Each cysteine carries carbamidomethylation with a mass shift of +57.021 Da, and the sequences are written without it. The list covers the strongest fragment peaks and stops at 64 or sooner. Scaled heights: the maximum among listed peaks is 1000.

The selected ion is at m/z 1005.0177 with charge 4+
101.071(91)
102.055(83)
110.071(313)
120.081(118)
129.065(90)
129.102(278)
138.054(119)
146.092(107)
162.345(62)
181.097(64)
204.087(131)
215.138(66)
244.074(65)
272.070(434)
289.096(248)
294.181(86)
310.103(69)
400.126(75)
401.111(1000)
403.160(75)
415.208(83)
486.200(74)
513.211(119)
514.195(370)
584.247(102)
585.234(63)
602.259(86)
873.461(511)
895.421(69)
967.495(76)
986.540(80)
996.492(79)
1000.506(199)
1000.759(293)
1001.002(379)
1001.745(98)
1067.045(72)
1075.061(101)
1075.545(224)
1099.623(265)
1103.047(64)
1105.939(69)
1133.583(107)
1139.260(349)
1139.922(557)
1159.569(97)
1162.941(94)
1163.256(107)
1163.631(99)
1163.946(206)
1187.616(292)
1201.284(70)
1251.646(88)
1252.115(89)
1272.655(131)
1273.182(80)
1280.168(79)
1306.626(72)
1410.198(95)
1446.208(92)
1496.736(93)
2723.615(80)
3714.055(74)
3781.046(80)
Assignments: 415.208 y3, 873.461 y7, 986.540 y8, 1099.623 y9, 1075.061 y18^2, 1187.616 y20^2, 1251.646 y21^2, 1280.168 y22^2, 1410.198 y24^2, 1139.260 y30^3, 1162.941 y31^3, 289.096 b2, 602.259 b5, 129.102 y1-18, 272.070 b2-17, 400.126 b3-18, 401.111 b3-17, 513.211 b4-18, 514.195 b4-17, 584.247 b5-18, 585.234 b5-17, 895.421 b8-18, 101.071 a1, 1000.506 parent-18^4, 1000.759 parent-17^4, 215.138 internal-TL, 403.160 internal-CEL, 102.055 imm E, 110.071 imm H, 120.081 imm F, 1001.002 parent-17^4+i
Assignment: QCELAPTLLTAMEGKPQPQQDSLMHLLIPTLFHMK 0.90
PTMs: only the fixed ones | Molecular formula: C178H290N46O51S4 | Calculated monoisotopic mass: 4016.0396 Da | Error: +0.5 ppm | Explained intensity: 64% | Bonds covered: 12 of 34 | Protein: Proteasome adapter and scaffold protein ECM29 (ECPAS, Q5VYK3) | Measured neutral mass: 4016.042 Da | Order not fixed by the main ion series: Q1-C2, E3-L4, P6-A11, M12-E13, P16-Q17, P18-L26, P29-F32, H33-K35

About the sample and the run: The biological source of the sample is Homo sapiens. Sample conditions: material: ejaculated spermatozoa. The enzyme used for digestion was trypsin. Spectra were acquired by HCD fragmentation.